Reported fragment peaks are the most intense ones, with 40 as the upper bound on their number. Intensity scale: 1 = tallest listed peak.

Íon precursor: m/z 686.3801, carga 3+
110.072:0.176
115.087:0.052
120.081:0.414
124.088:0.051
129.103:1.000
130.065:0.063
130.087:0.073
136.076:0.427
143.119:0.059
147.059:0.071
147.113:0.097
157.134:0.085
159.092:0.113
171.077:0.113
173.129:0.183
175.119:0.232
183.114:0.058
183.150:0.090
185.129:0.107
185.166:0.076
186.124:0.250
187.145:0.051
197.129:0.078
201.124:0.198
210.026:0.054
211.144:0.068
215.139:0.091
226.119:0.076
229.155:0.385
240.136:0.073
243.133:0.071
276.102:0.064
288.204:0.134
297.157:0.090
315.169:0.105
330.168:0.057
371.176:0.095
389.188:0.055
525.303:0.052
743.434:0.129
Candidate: C[Propionamide]TLAEKLGGSAVISLEGKPL (confidence 40%); else other (confidence 60%)
Observed mass: 2056.118 Da
Assigned peaks: y2 = 229.155 | y7 = 743.434 | b2 = 276.102 | b3 = 389.188 | y2-H2O = 211.144 | y5-H2O = 525.303 | b3-H2O = 371.176 | a1 = 147.059

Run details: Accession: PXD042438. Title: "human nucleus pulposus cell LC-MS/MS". The analysed material came from Homo sapiens. Human nucleus pulposus cells were used to immunoprecipitate endogenous TFEB in order to identify TFEB-binding proteins and check TFEB lysine methylation status in the context of intervertebral disc degeneration. The single deposited run is a processed search result of the TFEB co-immunoprecipitate. The protein sample was treated with trypsin for digestion. Instrument used: Q Exactive. Fragmentation used: HCD.